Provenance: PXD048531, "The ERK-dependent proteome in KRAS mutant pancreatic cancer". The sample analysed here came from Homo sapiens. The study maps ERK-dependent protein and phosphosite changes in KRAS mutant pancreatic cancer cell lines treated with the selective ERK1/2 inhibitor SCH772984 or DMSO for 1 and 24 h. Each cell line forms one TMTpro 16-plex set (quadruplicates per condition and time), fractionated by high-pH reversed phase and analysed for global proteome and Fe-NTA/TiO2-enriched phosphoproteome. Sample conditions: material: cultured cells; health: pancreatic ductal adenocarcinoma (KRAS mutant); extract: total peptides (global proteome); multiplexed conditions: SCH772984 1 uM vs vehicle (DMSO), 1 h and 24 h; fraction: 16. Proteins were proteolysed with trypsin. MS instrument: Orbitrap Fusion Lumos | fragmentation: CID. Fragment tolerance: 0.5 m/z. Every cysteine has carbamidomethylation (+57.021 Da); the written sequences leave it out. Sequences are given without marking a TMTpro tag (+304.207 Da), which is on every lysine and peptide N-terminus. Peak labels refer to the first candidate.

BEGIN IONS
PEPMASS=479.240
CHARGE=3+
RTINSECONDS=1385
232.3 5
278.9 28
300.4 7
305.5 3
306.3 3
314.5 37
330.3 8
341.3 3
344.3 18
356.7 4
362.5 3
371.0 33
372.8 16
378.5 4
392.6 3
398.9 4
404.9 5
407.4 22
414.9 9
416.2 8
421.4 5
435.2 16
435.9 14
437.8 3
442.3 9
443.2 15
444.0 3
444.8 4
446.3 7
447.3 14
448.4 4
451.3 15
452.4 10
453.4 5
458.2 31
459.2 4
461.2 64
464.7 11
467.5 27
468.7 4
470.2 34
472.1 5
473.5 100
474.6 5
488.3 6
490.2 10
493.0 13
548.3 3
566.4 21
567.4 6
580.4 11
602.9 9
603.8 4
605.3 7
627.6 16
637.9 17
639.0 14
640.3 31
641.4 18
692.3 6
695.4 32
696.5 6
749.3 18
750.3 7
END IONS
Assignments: 458.2 y4, 605.3 y5 +F, 692.3 y6 +S, 749.3 y7 +G, 442.3 b1 +H, 278.9 b2++ +N, 344.3 b3++ +M, 372.8 b4++ +G, 416.2 b5++ +S, 490.2 b6++ +F, 602.9 b8++ +PE, 407.4 b5-H2O++, 473.5 p-H2O+++, 459.2 y4 isotope, 750.3 y7 isotope
Best match: HNMGSFPEGR - 99%
Mods: only the fixed ones; Monoisotopic mass: 1434.6999 Da; Share of listed intensity explained: 33%; Bonds covered: 7 of 9; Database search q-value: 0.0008; Order taken from the database: P7-E8, G9-R10